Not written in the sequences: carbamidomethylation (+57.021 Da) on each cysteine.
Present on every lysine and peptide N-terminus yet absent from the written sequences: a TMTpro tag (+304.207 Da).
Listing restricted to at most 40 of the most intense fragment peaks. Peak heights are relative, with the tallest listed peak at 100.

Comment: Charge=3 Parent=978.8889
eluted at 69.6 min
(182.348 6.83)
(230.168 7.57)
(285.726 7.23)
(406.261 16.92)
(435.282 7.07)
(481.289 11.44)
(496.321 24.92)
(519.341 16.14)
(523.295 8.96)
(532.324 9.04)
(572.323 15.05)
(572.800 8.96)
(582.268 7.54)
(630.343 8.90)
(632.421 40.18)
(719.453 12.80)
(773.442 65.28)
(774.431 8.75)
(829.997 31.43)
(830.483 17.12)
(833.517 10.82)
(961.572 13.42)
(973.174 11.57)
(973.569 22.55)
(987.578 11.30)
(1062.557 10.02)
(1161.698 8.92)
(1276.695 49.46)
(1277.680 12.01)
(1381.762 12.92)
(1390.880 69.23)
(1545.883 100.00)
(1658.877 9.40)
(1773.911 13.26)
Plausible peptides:
* TILSNQTVDIPENVDITLKGR [probable, 90%]
Modifications: only the fixed ones | Precursor error: -8.0 ppm | Bonds covered: 9 of 20 | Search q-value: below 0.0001 | Protein match: Large ribosomal subunit protein uL6 (RPL9, P32969) | Protein positions: 3-23 | Species: Homo sapiens | Residues the ladder does not order: T7-V8, P11-R21
Labelled peaks:
406.261  b1
519.341  b2
632.421  b3
719.453  b4
773.442  y11(2+)
829.997  y12(2+)
833.517  b5
961.572  b6
987.578  y15(2+)
1161.698  b8
1276.695  b9
1545.883  y11

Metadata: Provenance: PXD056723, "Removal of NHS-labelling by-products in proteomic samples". The study's record names Homo sapiens and Bos taurus. Experimental condition: strain: Expi293; material: cell line tryptic peptides; treatment: Tris quench. The protease here was trypsin. The fragmentation method was HCD, and the measurements were made on Orbitrap Ascend.